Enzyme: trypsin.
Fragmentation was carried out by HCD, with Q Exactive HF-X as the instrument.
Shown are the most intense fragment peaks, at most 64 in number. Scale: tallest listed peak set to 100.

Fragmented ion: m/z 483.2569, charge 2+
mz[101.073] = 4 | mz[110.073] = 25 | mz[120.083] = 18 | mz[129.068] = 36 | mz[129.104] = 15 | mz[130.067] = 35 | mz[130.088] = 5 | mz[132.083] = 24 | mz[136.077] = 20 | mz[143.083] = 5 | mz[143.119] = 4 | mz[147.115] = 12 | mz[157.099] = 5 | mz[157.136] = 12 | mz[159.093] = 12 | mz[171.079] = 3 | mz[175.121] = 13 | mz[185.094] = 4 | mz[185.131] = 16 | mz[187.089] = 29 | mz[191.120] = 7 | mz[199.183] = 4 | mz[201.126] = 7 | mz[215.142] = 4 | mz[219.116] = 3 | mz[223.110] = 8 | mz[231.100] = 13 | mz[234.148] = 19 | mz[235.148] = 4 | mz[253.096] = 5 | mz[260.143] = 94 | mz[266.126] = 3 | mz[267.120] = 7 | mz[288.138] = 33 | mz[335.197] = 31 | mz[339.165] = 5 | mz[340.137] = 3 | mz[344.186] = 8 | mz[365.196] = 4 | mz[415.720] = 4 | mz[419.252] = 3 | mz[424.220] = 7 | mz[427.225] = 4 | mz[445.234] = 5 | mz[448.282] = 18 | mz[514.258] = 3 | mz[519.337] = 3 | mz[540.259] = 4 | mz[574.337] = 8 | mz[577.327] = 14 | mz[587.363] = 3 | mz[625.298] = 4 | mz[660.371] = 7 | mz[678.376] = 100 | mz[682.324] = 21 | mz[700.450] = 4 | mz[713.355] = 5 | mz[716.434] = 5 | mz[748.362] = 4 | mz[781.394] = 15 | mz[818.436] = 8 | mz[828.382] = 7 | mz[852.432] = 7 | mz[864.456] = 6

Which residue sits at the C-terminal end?
It is lysine (K).

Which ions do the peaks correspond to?
678.38 [y6] | 260.14 [a2] | 288.14 [b2] | 335.20 [y3] | 234.15 [y2] | 448.28 [y4] | 129.10 [y1-H2O] | 577.33 [y5] | 231.10 [internal TE] | 147.12 [y1] | 159.09 [W immonium] | 344.19 [internal TEL] | 424.22 [y7-NH3 2+] | 660.37 [y6-H2O] | 864.46 [y7] | 130.09 [y1-NH3] | 445.23 [internal TELT] | 215.14 [internal LT]

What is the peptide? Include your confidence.
TWTELTSK - almost certain, 99%

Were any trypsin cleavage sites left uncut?
None present.